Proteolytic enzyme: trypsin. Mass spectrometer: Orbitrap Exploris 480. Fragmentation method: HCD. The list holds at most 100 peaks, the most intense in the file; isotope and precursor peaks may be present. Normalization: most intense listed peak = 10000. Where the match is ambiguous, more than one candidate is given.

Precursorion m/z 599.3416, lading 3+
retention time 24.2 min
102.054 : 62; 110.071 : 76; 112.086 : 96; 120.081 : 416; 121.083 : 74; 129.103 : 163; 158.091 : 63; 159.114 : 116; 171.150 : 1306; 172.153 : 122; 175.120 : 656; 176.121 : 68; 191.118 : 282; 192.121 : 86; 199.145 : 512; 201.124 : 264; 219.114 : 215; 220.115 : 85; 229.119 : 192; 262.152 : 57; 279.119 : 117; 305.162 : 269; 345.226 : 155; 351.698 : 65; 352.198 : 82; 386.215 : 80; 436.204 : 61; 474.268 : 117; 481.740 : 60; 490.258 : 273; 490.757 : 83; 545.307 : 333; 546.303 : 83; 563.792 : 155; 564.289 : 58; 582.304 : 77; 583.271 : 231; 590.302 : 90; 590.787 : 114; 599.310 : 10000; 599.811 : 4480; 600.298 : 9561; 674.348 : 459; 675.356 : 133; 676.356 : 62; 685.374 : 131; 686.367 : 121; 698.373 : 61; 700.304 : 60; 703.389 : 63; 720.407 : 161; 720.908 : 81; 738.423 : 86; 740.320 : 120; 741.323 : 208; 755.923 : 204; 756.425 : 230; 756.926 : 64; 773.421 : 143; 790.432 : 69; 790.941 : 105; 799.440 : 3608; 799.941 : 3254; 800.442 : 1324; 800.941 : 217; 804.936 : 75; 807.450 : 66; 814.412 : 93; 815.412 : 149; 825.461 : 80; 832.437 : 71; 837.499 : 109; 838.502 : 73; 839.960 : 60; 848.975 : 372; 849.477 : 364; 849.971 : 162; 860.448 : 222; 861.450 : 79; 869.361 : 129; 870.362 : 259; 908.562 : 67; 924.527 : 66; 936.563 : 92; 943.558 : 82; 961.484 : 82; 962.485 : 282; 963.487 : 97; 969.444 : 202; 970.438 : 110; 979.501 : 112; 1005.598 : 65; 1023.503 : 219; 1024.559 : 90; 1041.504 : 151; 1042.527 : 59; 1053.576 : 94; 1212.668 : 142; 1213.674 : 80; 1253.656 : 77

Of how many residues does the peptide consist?
The peptide is 18 residues long.

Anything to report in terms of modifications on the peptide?
Nope.

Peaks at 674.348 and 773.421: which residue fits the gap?
That is a gap of 99.073, so it matches valine (V) (residue mass 99.068).

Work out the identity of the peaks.
y1 +R = 175.120 | y3 +LG = 345.226 | y4 +E = 474.268 | y5 +A = 545.307 | y6 +E = 674.348 | y7 +V = 773.421 | y8 +S = 860.448 | y12 = 1212.668 | y14++ +AR = 720.407 | y15++ +A = 755.923 | y16++ +S = 799.440 | y17++ +V = 848.975 | b2 +VV = 199.145 | b9 = 837.499 | b10 +V = 936.563 | y1-NH3 = 158.091 | y16-H2O++ = 790.432 | y17-H2O++ = 839.960 | b11-H2O = 1005.598 | a2 = 171.150 | internal-VE-CO = 201.124 | internal-VE = 229.119 | internal-SAAR = 386.215 | E immonium = 102.054 | R-NH3 immonium = 112.086 | a2 13C = 172.153 | y1 13C = 176.121 | y6 13C = 675.356 | y6 13C2 = 676.356 | y14++ 13C = 720.908 | y15++ 13C = 756.425 | y15++ 13C2 = 756.926 | y16-H2O++ 13C = 790.941 | y16++ 13C = 799.941 | y16++ 13C2 = 800.442 | y16++ 13C3 = 800.941 | b9 13C = 838.502 | y17++ 13C = 849.477 | y17++ 13C2 = 849.971 | y8 13C = 861.450 | y12 13C = 1213.674

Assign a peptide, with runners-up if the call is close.
VVSAARPVGVSVEAELGR (high)